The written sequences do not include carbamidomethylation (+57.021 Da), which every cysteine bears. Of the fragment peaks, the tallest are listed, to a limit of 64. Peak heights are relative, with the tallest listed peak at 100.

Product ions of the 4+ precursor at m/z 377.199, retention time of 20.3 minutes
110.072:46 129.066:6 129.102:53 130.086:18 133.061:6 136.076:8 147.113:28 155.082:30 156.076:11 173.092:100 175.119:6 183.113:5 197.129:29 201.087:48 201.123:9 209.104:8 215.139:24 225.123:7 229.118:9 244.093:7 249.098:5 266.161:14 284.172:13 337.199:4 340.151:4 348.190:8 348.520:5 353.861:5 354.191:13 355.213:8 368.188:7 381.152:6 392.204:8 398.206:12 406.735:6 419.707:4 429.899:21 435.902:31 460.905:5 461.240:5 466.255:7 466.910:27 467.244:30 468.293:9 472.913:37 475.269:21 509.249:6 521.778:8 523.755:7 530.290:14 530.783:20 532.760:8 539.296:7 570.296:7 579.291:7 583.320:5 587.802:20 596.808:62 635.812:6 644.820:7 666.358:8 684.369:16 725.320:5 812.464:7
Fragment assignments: y_1 (147.11), y_2 (284.17), y_3 (355.21), y_4 (468.29), y_5 (583.32), y_6 (684.37), y_7 (812.46), y_7²⁺ (406.74), y_8²⁺ (475.27), y_9²⁺ (539.30), y_10²⁺ (596.81), y_10³⁺ (398.21), y_11³⁺ (435.90), b_2 (201.09), y_1-H2O (129.10), y_1-NH3 (130.09), y_2-H2O (266.16), y_3-H2O (337.20), y_6-H2O (666.36), y_8-H2O²⁺ (466.26), y_9-H2O²⁺ (530.29), y_9-NH3²⁺ (530.78), y_10-H2O²⁺ (587.80), a_2 (173.09), int. ID-CO (201.12), int. AH (209.10), int. ID (229.12), int. DQ (244.09), int. DQH (381.15), int. DQHK (509.25), imm. H (110.07)
Proposed peptides: {"AEIDQHKTDLAHK": "99%"}
Modifications: none | Chemical formula: C64H104N20O22 | Calculated mass: 1504.7634 Da | Matched intensity: 63% | Bond coverage: 11 of 12 | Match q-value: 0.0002 | Protein match: Uncharacterized protein (WBGene00098367, A0A2A6C6W1) | Protein positions: 1733-1745 | Neutral mass: 1504.767 Da

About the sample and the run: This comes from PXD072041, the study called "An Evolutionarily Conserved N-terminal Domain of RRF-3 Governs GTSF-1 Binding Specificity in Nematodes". Species in the dataset: Caenorhabditis briggsae and Pristionchus pacificus. The study tests whether the nematode GTSF-1 binds the RNA-dependent RNA polymerase RRF-3, rather than PIWI, across nematode species, and maps the binding domain. Immunoprecipitation with mass spectrometry of GTSF-1 from gravid adult lysates of C. briggsae and P. pacificus was compared with rabbit IgG control pull-downs or gtsf-1 deletion animals, with 4 biological replicates. Experimental condition: material: whole animals (gravid adults); genotype: wild type; treatment: IgG control (rabbit IgG); time: adult; extract: immunoprecipitation. The protease used was trypsin. Instrument = Q Exactive Plus; fragmentation = HCD.